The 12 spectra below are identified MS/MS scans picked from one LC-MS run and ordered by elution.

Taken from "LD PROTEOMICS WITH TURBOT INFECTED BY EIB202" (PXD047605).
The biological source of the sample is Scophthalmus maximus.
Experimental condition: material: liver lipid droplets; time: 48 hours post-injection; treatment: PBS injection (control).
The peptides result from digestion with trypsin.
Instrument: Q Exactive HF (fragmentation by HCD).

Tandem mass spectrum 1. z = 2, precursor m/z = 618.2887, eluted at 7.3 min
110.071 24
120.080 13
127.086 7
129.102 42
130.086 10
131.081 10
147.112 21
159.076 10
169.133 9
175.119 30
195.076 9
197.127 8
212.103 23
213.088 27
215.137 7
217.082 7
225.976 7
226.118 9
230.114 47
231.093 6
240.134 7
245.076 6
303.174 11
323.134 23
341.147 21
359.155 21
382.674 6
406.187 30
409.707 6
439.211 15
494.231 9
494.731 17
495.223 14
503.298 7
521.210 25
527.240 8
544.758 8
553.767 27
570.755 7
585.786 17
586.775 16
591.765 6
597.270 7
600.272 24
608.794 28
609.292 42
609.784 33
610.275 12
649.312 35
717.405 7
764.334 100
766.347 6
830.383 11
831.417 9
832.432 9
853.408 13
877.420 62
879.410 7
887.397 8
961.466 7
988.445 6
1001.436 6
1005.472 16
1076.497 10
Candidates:
1) [Acetyl]-STQIDKDAC[Carbamidomethyl]R - 99%
Theoretical neutral mass: 1234.5612 Da
Precursor error: +1.3 ppm
Fragment assignments: y1 = 175.119; y3 = 406.187; y4 = 521.210; y5 = 649.312; y6 = 764.334; y6(2+) = 382.674; y7 = 877.420; y7(2+) = 439.211; y8 = 1005.472; y9(2+) = 553.767; b2 = 231.093; b3 = 359.155; b7 = 830.383; y8-NH3 = 988.445; y8-H2O(2+) = 494.231; y8-NH3(2+) = 494.731; y9-H2O(2+) = 544.758; b2-H2O = 213.088; b3-H2O = 341.147; parent-H2O(2+) = 609.292; parent-NH3(2+) = 609.784; int TQ-H2O = 212.103; int TQ = 230.114

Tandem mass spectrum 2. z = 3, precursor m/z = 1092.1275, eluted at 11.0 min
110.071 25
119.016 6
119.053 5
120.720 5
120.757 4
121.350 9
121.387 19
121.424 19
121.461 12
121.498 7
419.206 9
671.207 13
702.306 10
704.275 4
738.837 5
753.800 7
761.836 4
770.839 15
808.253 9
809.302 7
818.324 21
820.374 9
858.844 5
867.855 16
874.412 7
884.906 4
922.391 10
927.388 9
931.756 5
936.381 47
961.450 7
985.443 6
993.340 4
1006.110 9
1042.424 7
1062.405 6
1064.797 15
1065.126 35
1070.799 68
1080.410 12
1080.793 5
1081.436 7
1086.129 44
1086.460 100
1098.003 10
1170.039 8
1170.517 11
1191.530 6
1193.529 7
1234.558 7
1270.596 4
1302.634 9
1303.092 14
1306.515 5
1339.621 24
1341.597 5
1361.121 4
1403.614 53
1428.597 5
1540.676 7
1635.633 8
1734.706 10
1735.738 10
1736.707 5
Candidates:
1) EEC[Carbamidomethyl]HDHQGSPETVEVHPDTESPAASEPM[Oxidation]R - 99%
Theoretical neutral mass: 3273.3575 Da
Precursor error: +1.0 ppm
Fragment assignments: y3 = 419.206; y8 = 874.412; y9 = 961.450; y11 = 1191.530; y13 = 1403.614; y13(2+) = 702.306; y14 = 1540.676; y14(2+) = 770.839; y15(2+) = 820.374; y16(2+) = 884.906; y20(2+) = 1098.003; y22(2+) = 1170.039; b5 = 671.207; b8 = 993.340; b12(2+) = 704.275; b13(2+) = 753.800; b14 = 1635.633; b14(2+) = 818.324; b15 = 1734.706; b15(2+) = 867.855; b16(2+) = 936.381; b18(2+) = 1042.424; b26(2+) = 1428.597; y13-CH4SO = 1339.621; y14-CH4SO(2+) = 738.837; y14-H2O(2+) = 761.836; b14-H2O(2+) = 809.302; b15-H2O(2+) = 858.844; b16-H2O(2+) = 927.388; parent-CH4SO(3+) = 1070.799; parent-H2O(3+) = 1086.129; parent-NH3(3+) = 1086.460; immonium H = 110.071

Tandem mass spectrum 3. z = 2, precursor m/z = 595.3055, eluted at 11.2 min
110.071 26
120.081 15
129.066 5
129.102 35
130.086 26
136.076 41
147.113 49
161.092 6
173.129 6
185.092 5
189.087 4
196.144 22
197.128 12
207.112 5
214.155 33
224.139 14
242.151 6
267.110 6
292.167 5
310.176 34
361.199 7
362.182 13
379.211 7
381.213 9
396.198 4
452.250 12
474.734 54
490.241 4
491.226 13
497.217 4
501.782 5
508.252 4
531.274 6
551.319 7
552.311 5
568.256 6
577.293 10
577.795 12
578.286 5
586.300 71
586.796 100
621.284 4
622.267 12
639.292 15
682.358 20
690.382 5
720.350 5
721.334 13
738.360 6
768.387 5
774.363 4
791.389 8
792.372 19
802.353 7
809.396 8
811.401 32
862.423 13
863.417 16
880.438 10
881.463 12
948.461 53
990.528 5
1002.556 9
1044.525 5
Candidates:
1) QIHEMVAAYK - 99%
Theoretical neutral mass: 1188.5961 Da
Precursor error: +0.3 ppm
Fragment assignments: y1 = 147.113; y2 = 310.176; y3 = 381.213; y4 = 452.250; y5 = 551.319; y6 = 682.358; y7 = 811.401; y8 = 948.461; y8(2+) = 474.734; y9(2+) = 531.274; b2 = 242.151; b3 = 379.211; b4 = 508.252; b5 = 639.292; b6 = 738.360; b7 = 809.396; b8 = 880.438; y1-H2O = 129.102; y1-NH3 = 130.086; y2-H2O = 292.167; y9-NH3 = 1044.525; b2-H2O = 224.139; b3-H2O = 361.199; b3-NH3 = 362.182; b4-H2O = 490.241; b4-NH3 = 491.226; b5-H2O = 621.284; b5-NH3 = 622.267; b6-H2O = 720.350; b6-NH3 = 721.334; b7-H2O = 791.389; b7-NH3 = 792.372; b7-H2O(2+) = 396.198; b8-H2O = 862.423; a2 = 214.155; parent-H2O(2+) = 586.300; parent-NH3(2+) = 586.796; int HE = 267.110; int HEMV = 497.217; immonium H = 110.071; immonium Y = 136.076

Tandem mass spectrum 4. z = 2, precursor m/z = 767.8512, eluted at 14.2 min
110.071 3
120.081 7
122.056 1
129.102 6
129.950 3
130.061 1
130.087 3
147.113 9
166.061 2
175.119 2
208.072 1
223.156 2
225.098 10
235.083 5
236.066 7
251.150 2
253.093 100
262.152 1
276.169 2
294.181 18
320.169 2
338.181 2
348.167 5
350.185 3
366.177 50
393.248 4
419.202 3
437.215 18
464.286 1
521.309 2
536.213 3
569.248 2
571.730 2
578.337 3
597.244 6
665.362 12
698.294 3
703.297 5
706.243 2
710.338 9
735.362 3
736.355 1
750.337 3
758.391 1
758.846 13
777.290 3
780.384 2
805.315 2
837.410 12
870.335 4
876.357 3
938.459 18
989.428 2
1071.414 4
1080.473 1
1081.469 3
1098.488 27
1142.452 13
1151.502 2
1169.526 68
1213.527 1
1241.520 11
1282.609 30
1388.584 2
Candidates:
1) DHIAC[Carbamidomethyl]TGDSGGAVFK - 99%
Theoretical neutral mass: 1533.6882 Da
Precursor error: -0.2 ppm
Fragment assignments: y1 = 147.113; y2 = 294.181; y3 = 393.248; y4 = 464.286; y5 = 521.309; y7 = 665.362; y8 = 780.384; y9 = 837.410; y10 = 938.459; y11 = 1098.488; y12 = 1169.526; y13 = 1282.609; y14(2+) = 710.338; b2 = 253.093; b3 = 366.177; b4 = 437.215; b5 = 597.244; b6 = 698.294; b8 = 870.335; b11 = 1071.414; b11(2+) = 536.213; b12 = 1142.452; b12(2+) = 571.730; b13 = 1241.520; b14 = 1388.584; y1-H2O = 129.102; y1-NH3 = 130.087; y2-H2O = 276.169; y11-H2O = 1080.473; y11-NH3 = 1081.469; b2-H2O = 235.083; b3-H2O = 348.167; a2 = 225.098; a3 = 338.181; a5 = 569.248; a13 = 1213.527; parent-H2O(2+) = 758.846; int HI-CO = 223.156; int HI = 251.150; immonium H = 110.071; immonium F = 120.081

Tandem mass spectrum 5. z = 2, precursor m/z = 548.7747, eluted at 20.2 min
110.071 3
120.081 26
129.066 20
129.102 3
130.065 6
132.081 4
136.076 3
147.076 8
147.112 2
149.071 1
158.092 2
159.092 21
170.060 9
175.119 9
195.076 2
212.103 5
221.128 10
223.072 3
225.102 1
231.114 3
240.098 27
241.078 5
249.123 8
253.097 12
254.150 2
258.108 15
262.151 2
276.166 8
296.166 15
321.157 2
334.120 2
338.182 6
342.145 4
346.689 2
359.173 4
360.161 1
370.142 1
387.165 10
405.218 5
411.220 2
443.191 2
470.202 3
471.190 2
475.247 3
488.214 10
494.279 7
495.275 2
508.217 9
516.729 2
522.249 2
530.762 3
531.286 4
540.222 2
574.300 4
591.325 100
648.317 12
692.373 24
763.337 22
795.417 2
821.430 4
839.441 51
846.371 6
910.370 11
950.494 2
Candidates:
1) EQFTPGVYR - 99%
Theoretical neutral mass: 1095.5349 Da
Precursor error: -0.1 ppm
Fragment assignments: y1 = 175.119; y2 = 338.182; y5 = 591.325; y5(2+) = 296.166; y6 = 692.373; y6(2+) = 346.689; y7 = 839.441; b2 = 258.108; y1-NH3 = 158.092; y2-NH3 = 321.157; y5-NH3 = 574.300; y7-H2O = 821.430; y7-H2O(2+) = 411.220; y8-H2O(2+) = 475.247; b2-H2O = 240.098; b3-H2O = 387.165; b4-H2O = 488.214; int FT-CO = 221.128; int FT-H2O = 231.114; int FT = 249.123; int PGV = 254.150; immonium F = 120.081; immonium Y = 136.076

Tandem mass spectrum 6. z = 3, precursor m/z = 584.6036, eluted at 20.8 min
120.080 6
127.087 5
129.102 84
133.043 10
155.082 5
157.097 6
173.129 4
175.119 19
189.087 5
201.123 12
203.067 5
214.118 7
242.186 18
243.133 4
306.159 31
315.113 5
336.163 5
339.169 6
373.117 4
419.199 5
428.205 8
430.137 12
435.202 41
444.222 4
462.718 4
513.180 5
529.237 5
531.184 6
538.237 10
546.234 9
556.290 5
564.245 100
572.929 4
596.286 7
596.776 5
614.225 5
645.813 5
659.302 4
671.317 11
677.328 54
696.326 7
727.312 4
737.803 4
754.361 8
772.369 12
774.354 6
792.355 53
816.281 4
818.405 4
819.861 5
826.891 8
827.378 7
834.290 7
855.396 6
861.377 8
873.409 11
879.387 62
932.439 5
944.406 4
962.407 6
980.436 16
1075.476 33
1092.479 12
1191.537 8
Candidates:
1) LKGPC[Carbamidomethyl]DTTSDLEEMR - 99%
Theoretical neutral mass: 1750.7866 Da
Precursor error: +1.4 ppm
Fragment assignments: y1 = 175.119; y2 = 306.159; y3 = 435.202; y4 = 564.245; y5 = 677.328; y5(2+) = 339.169; y6 = 792.355; y7 = 879.387; y8 = 980.436; y14(2+) = 819.861; b2 = 242.186; b5 = 556.290; b6 = 671.317; b6(2+) = 336.163; b7 = 772.369; b8 = 873.409; b10 = 1075.476; b10(2+) = 538.237; b12(2+) = 659.302; y4-H2O = 546.234; y6-H2O = 774.354; y7-H2O = 861.377; b7-H2O = 754.361; b8-H2O = 855.396; b8-H2O(2+) = 428.205; b10-H2O(2+) = 529.237; int GP-CO = 127.087; int GP = 155.082; int TS = 189.087; int SD = 203.067; int LE = 243.133; int GPC[Carbamidomethyl] = 315.113; int PC[Carbamidomethyl]D = 373.117; int GPC[Carbamidomethyl]D = 430.137; immonium C(cam) = 133.043
Probable co-eluting peptide: VGGFTVVC[Carbamidomethyl]NDAEEAKR, charge 3, m/z 584.62; its peaks: b2 = 157.097; b3 = 214.118; y7 = 818.405; y8 = 932.439; y9 = 1092.479; y10 = 1191.537

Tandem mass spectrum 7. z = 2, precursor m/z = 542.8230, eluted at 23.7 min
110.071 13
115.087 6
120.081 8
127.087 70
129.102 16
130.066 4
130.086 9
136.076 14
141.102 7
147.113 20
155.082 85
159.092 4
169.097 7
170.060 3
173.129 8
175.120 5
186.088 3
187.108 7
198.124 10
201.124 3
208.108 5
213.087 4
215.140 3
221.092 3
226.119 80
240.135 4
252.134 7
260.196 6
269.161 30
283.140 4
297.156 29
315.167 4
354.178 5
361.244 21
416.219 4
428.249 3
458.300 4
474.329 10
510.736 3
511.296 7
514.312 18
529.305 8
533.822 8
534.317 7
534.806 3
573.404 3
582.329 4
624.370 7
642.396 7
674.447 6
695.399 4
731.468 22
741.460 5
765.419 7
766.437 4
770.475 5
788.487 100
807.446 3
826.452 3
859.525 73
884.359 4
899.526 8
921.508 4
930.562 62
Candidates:
1) GPAAGGTVITIK - 99%
Theoretical neutral mass: 1083.6288 Da
Precursor error: +2.4 ppm
Fragment assignments: y1 = 147.113; y2 = 260.196; y3 = 361.244; y4 = 474.329; y6 = 674.447; y7 = 731.468; y8 = 788.487; y9 = 859.525; y10 = 930.562; y11(2+) = 514.312; b2 = 155.082; b3 = 226.119; b4 = 297.156; b5 = 354.178; y1-H2O = 129.102; y1-NH3 = 130.086; y8-H2O = 770.475; b3-H2O = 208.108; a2 = 127.087; a3 = 198.124; a4 = 269.161; parent-H2O(2+) = 533.822; int PA-CO = 141.102; int PA = 169.097; int TV-CO = 173.129; int AGG = 186.088; int TV = 201.124; int IT = 215.140; int PAA = 240.135; int GGTV = 315.167

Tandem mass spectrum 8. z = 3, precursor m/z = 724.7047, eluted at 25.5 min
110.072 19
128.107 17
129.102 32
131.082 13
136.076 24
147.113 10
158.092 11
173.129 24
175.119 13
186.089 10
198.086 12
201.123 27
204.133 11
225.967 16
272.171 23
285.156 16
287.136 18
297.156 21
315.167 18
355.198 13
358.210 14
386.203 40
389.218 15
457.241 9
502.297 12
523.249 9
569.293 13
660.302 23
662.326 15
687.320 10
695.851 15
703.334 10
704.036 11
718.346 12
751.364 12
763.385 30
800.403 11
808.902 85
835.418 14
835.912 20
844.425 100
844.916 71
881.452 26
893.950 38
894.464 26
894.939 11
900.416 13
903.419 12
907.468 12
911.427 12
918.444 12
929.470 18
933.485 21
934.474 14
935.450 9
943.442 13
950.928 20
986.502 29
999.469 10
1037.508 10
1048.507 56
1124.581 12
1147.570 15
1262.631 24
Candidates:
1) VTNAVAPEKDVDGLTC[Carbamidomethyl]INAGK - 99%
Theoretical neutral mass: 2171.0892 Da
Precursor error: +1.4 ppm
Fragment assignments: y1 = 147.113; y2 = 204.133; y4 = 389.218; y5 = 502.297; y6 = 662.326; y7 = 763.385; y9 = 933.485; y10 = 1048.507; y11 = 1147.570; y13(2+) = 695.851; y15(2+) = 808.902; y16(2+) = 844.425; y17(2+) = 893.950; y18(2+) = 929.470; y19(2+) = 986.502; b2 = 201.123; b3 = 315.167; b4 = 386.203; b11 = 1124.581; b16(2+) = 835.912; y1-H2O = 129.102; y14-H2O(2+) = 751.364; y15-NH3(2+) = 800.403; y16-H2O(2+) = 835.418; b3-H2O = 297.156; a2 = 173.129; a4 = 358.210; int NA-CO = 158.092; int NA = 186.089; int NAV = 285.156; int TNA = 287.136; int PEK = 355.198; int PEKDV = 569.293

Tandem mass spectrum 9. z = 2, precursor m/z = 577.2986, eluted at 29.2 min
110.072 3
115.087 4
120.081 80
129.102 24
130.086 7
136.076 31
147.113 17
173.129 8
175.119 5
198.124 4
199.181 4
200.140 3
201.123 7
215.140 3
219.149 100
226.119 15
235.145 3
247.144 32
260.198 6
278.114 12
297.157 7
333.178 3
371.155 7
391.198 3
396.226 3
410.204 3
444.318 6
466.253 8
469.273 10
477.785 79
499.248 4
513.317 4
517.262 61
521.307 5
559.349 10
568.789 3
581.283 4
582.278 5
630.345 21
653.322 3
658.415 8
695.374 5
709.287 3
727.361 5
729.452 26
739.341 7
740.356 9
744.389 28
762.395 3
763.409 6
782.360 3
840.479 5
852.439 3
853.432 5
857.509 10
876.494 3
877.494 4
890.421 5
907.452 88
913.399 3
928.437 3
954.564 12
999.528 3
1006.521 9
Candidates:
1) FVYNLPSGEK - 99%
Theoretical neutral mass: 1152.5815 Da
Precursor error: +1.0 ppm
Fragment assignments: y1 = 147.113; y3 = 333.178; y5 = 517.262; y6 = 630.345; y7 = 744.389; y8 = 907.452; y9 = 1006.521; b2 = 247.144; b3 = 410.204; y1-H2O = 129.102; y1-NH3 = 130.086; y5-H2O = 499.248; y7-NH3 = 727.361; y8-NH3 = 890.421; a2 = 219.149; parent-NH3(2+) = 568.789; int YN = 278.114; int PSGE = 371.155; int YNL = 391.198; immonium F = 120.081; immonium Y = 136.076

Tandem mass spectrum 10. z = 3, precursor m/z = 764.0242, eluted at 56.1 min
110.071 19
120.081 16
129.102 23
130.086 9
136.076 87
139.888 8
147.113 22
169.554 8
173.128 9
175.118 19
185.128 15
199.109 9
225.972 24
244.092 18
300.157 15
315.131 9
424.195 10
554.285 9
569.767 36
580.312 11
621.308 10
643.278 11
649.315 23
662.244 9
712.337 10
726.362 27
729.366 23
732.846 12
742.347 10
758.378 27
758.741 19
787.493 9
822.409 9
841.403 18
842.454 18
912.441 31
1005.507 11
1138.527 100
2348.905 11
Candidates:
1) LADQLGMLYM[Oxidation]PEADTTYVDK - 99%
Theoretical neutral mass: 2289.0545 Da
Precursor error: -1.6 ppm
Fragment assignments: y1 = 147.113; y6 = 726.362; y7 = 841.403; y8 = 912.441; y10 = 1138.527; y10(2+) = 569.767; y11(2+) = 643.278; b2 = 185.128; b3 = 300.157; b7 = 729.366; b8 = 842.454; b9 = 1005.507; y1-H2O = 129.102; y1-NH3 = 130.086; b6-H2O = 580.312; b7-NH3 = 712.337; int DQ = 244.092; int ADQ = 315.131; immonium Y = 136.076

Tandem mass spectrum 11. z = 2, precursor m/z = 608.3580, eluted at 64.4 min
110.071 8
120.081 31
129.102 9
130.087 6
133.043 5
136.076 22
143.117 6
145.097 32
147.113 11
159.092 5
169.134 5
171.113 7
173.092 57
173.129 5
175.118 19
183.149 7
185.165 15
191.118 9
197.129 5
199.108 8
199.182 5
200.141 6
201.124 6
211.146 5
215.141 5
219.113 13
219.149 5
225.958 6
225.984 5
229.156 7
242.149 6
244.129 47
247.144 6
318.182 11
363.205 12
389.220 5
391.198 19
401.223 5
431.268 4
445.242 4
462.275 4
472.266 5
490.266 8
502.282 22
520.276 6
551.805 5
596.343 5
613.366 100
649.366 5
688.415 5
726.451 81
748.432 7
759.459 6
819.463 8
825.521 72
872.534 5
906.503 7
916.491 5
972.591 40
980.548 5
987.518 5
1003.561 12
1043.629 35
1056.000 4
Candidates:
1) TAAFVLPVLER - 99%
Theoretical neutral mass: 1214.7023 Da
Precursor error: -0.7 ppm
Fragment assignments: y1 = 175.118; y5 = 613.366; y6 = 726.451; y7 = 825.521; y8 = 972.591; y9 = 1043.629; b2 = 173.092; b3 = 244.129; b4 = 391.198; b5 = 490.266; y5-NH3 = 596.343; a2 = 145.097; a4 = 363.205; int PV-CO = 169.134; int LP-CO = 183.149; int AF-CO = 191.118; int PV = 197.129; int LP = 211.146; int AF = 219.113; int FV-CO = 219.149; int FV = 247.144; int AFV = 318.182; int AAFV = 389.220; int AFVL = 431.268; immonium F = 120.081

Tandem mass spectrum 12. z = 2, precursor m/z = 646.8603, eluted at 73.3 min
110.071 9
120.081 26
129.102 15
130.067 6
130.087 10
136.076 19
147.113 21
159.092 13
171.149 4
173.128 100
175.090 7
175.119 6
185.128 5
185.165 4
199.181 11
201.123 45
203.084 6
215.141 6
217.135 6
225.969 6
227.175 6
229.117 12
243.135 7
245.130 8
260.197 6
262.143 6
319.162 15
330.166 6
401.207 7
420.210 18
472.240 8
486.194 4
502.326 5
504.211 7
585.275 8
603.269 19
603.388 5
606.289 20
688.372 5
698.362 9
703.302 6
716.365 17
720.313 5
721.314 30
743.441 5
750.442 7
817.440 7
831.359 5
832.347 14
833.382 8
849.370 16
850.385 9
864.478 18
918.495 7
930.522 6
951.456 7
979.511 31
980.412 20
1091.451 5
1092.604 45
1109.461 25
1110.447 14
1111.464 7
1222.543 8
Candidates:
1) SILDNFTEIIK - 99%
Theoretical neutral mass: 1291.7024 Da
Precursor error: +2.8 ppm
Fragment assignments: y1 = 147.113; y2 = 260.197; y4 = 502.326; y6 = 750.442; y7 = 864.478; y8 = 979.511; y9 = 1092.604; b2 = 201.123; y1-H2O = 129.102; y1-NH3 = 130.087; a2 = 173.128; immonium F = 120.081
Probable co-eluting peptide: MAATEVLIEMQDWTGDK, charge 3, m/z 646.64; its peaks: b2 = 203.084; y3 = 319.162; y4 = 420.210; b5 = 504.211; y5 = 606.289; b7 = 716.365; y6 = 721.314; y7 = 849.370; y8 = 980.412; y9 = 1109.461; y10 = 1222.543